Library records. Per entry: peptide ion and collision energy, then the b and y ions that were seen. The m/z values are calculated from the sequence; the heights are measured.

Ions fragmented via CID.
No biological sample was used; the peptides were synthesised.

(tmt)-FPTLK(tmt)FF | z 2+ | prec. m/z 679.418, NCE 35
{313.155, 1.00} y2
{377.239, 46.00} b1
{474.291, 2.00} b2
{491.302, 3.00} y6++
{523.344, 20.00} b5++
{575.339, 4.00} b3
{596.878, 20.00} b6++
{670.413, 32.01} y3
{688.423, 2.00} b4
{783.497, 3.00} y4
{884.544, 3.00} y5
{981.597, 100.00} y6

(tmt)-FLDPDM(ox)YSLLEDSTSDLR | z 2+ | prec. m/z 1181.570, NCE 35
{377.239, 5.00} b1
{490.323, 6.67} b2
{605.350, 100.00} b3
{678.342, 23.33} y6
{699.841, 1.67} y12++
{793.369, 6.67} y7
{817.429, 21.67} b5
{879.399, 1.67} y15++
{922.411, 5.00} y8
{1035.495, 3.33} y9
{1127.528, 13.33} b7
{1148.579, 5.00} y10
{1235.611, 1.67} y11
{1327.644, 1.67} b9
{1398.675, 3.33} y12
{1440.728, 3.33} b10
{1545.710, 15.00} y13
{1569.771, 5.00} b11
{1684.798, 11.66} b12
{1757.790, 60.01} y15
{1872.877, 5.00} b14
{1985.901, 3.33} y17

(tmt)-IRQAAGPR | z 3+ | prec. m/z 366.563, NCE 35
{136.589, 3.00} y2++
{165.100, 1.00} y3++
{175.119, 22.00} y1
{200.619, 9.00} y4++
{236.137, 3.00} y5++
{250.181, 37.01} b2++
{272.172, 7.00} y2
{300.167, 11.00} y6++
{314.211, 11.00} b3++
{329.193, 35.01} y3
{343.254, 15.00} b1
{349.729, 14.00} b4++
{378.217, 4.00} y7++
{385.248, 13.00} b5++
{400.230, 37.01} y4
{413.758, 56.01} b6++
{462.285, 38.99} b7++
{471.267, 100.00} y5
{499.355, 8.00} b2
{599.326, 13.00} y6
{826.510, 1.00} b6

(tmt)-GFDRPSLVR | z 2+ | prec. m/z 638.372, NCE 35
{353.198, 1.00} b4++
{364.232, 8.00} y6++
{387.271, 1.00} y3
{434.260, 2.00} b2
{445.240, 1.00} b6++
{474.303, 3.00} y4
{501.782, 2.00} b7++
{549.287, 100.00} b3
{551.316, 15.00} b8++
{571.356, 32.01} y5
{705.388, 11.00} b4
{727.457, 56.98} y6
{842.484, 3.00} y7
{1002.557, 2.00} b7
{1101.625, 18.99} b8

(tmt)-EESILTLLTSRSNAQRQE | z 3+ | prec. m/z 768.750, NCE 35
{359.213, 11.54} b1
{432.220, 5.13} y3
{488.255, 15.38} b2
{494.750, 2.56} y8++
{538.266, 3.85} y9++
{560.279, 5.13} y4
{575.287, 17.94} b3
{588.789, 3.85} y10++
{631.316, 10.25} y5
{645.331, 5.13} y11++
{688.371, 44.87} b4
{701.873, 3.85} y12++
{736.930, 21.79} b11++
{745.359, 66.65} y6
{752.397, 7.69} y13++
{780.446, 3.85} b12++
{801.456, 32.06} b5
{808.939, 14.10} y14++
{832.391, 29.49} y7
{837.467, 26.93} b13++
{865.481, 8.97} y15++
{872.986, 26.93} b14++
{902.503, 32.06} b6
{908.997, 47.44} y16++
{937.015, 26.93} b15++
{973.519, 53.86} y17++
{988.492, 5.13} y8
{1015.066, 8.97} b16++
{1015.587, 21.79} b7
{1075.524, 100.00} y9
{1079.095, 1.28} b17++
{1128.671, 8.97} b8
{1229.719, 3.85} b9

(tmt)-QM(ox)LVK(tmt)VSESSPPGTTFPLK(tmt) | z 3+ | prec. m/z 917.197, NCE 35
{376.276, 19.04} y1
{505.264, 4.76} b2
{537.841, 4.76} b5++
{586.413, 52.39} y3
{587.375, 19.04} b6++
{593.855, 95.21} y9++
{630.891, 4.76} b7++
{637.371, 4.76} y10++
{695.412, 19.04} b8++
{717.417, 9.52} b4
{733.481, 19.04} y4
{738.928, 19.04} b9++
{782.444, 100.00} b10++
{834.529, 14.28} y5
{879.497, 9.52} b12++
{935.576, 4.76} y6
{958.532, 19.04} b14++
{992.598, 9.52} y7
{1009.056, 4.76} b15++
{1017.088, 9.52} y15++
{1066.622, 4.76} y16++
{1074.675, 4.76} b5
{1082.590, 28.56} b16++
{1089.651, 33.33} y8
{1186.703, 71.44} y9
{1187.658, 42.85} b18++
{1260.775, 9.52} b7
{1273.735, 9.52} y10
{1360.767, 14.28} y11
{1489.810, 4.76} y12
{1563.882, 23.80} b10
{1675.910, 4.76} y14